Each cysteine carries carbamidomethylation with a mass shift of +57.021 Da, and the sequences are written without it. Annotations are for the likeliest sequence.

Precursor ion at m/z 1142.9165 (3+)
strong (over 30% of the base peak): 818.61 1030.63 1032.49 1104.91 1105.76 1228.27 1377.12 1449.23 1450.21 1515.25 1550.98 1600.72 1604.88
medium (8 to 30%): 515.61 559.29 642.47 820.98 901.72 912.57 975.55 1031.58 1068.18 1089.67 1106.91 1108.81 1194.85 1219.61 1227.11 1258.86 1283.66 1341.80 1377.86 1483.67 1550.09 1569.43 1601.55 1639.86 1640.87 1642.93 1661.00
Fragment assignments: y7 at 818.61; y9 +PD at 1030.63; y15 at 1639.86; y20^2+ at 1104.91; y22^2+ +ML at 1227.11; y23^2+ +L at 1283.66; y26^2+ +FAD at 1450.21; y28^2+ +AE at 1550.09; y29^2+ +T at 1600.72; b9 at 975.55; b11 +ML at 1219.61; b10-17 at 1089.67; y9 isotope at 1031.58
Call: NLTAEFADLMLGYYGKPIGDLNPDIVEMAKK, probability 90%
Mods: none | Molecular formula: C155H244N36O47S2 | Monoisotopic mass: 3425.7251 Da | Mass error: +0.7 ppm | Intensity explained: 35% | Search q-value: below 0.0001 | Source protein: Oxaloacetate decarboxylase (H641_04583, U1FCV3) | Position in protein: 363-393 | Organism: Cutibacterium granulosum

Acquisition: The biological material was derived from Cutibacterium granulosum DSM 20700. The digestion used trypsin. Spectra were recorded on Orbitrap Fusion Lumos using CID fragmentation. Fragment m/z values are accurate only to about 0.5.